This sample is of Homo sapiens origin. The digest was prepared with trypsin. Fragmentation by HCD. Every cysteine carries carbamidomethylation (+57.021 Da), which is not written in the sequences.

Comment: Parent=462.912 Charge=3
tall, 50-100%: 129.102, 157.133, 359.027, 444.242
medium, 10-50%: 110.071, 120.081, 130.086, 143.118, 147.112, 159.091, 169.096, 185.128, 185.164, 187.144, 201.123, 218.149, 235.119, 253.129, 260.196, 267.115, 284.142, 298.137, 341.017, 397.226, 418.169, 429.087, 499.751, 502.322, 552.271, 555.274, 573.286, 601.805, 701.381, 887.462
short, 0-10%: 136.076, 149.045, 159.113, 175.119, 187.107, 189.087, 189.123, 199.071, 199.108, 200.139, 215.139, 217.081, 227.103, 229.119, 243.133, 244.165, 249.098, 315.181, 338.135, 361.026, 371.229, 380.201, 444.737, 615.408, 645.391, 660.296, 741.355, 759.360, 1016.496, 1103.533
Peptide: ALVSEWKEPQ[Deamidated]AK - 99%
Mods: deamidation on Q10
Cleavages seen: 9 of 11
Protein match: DNA damage-binding protein 1 (DDB1, Q16531)
Residues: 485-496
Protein's organism: Homo sapiens
Measured neutral mass: 1385.714 Da
Order not shown by the fragments: A1-L2, P9-Q10
Identified fragments: 129.102 is y1-H2O, 130.086 is y1-NH3, 147.112 is y1, 157.133 is a2, 159.091 is imm(W), 159.113 is VS-CO internal, 169.096 is VS-H2O internal, 185.128 is b2, 187.107 is VS internal, 189.087 is SE-CO internal, 199.071 is SE-H2O internal, 199.108 is EP-CO internal, 200.139 is y2-H2O, 201.123 is y2-NH3, 217.081 is SE internal, 218.149 is y2, 227.103 is EP internal, 298.137 is PQ[Deamidated]A internal, 315.181 is WK internal, 371.229 is b4, 444.242 is y4, 499.751 is y8-H2O 2+, 552.271 is y9 2+, 555.274 is y5-H2O, 573.286 is y5, 601.805 is y10 2+, 701.381 is y6, 887.462 is y7, 1016.496 is y8, 1103.533 is y9